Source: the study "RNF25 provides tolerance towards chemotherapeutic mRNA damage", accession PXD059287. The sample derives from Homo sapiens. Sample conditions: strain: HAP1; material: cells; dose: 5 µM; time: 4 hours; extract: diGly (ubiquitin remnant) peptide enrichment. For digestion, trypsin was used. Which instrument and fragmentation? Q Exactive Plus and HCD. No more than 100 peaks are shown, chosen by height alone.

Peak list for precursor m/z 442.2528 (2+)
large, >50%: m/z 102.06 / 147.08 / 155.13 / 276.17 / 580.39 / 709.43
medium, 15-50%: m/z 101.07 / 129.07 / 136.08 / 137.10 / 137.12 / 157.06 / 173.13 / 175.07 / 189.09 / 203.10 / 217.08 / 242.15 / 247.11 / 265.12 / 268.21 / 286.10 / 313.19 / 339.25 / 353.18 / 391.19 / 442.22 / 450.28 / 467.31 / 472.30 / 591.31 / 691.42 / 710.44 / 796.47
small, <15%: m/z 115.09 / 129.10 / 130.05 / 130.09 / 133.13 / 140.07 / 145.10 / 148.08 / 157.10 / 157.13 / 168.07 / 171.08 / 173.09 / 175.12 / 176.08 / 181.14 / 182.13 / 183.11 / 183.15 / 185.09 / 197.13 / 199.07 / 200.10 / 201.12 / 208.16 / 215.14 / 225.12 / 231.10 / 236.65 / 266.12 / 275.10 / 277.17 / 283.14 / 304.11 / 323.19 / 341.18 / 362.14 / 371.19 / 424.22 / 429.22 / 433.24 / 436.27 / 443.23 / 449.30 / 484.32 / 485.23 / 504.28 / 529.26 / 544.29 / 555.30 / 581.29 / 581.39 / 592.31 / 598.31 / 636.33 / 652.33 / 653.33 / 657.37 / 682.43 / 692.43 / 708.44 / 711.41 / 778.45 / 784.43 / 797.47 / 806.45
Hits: {"SSELQAIK(+8.01)": "99%"}
Calculated monoisotopic mass: 882.4902 Da; Precursor error: +1.0 ppm; Explained intensity: 49%; Backbone bonds with an ion: 7 of 7; From protein: RNA-binding protein Raly (RALY, Q9UKM9); Taxon: Homo sapiens; Order not fixed by the main ion series: none
Annotation: 101.07 imm(Q), 102.06 imm(E), 137.12 y_1-H2O, 147.08 a_2, 148.08 a_2 M+1, 155.13 y_1, 157.06 b_2-H2O, 175.07 b_2, 176.08 b_2 M+1, 268.21 y_2, 286.10 b_3-H2O, 304.11 b_3, 313.19 int. LQA, 339.25 y_3, 353.18 int. ELQ-H2O, 371.19 int. ELQ, 433.24 p-H2O(2+), 449.30 y_4-H2O, 450.28 y_4-NH3, 467.31 y_4, 580.39 y_5, 581.39 y_5 M+1, 691.42 y_6-H2O, 692.43 y_6-H2O M+1, 709.43 y_6, 710.44 y_6 M+1, 778.45 y_7-H2O, 796.47 y_7, 797.47 y_7 M+1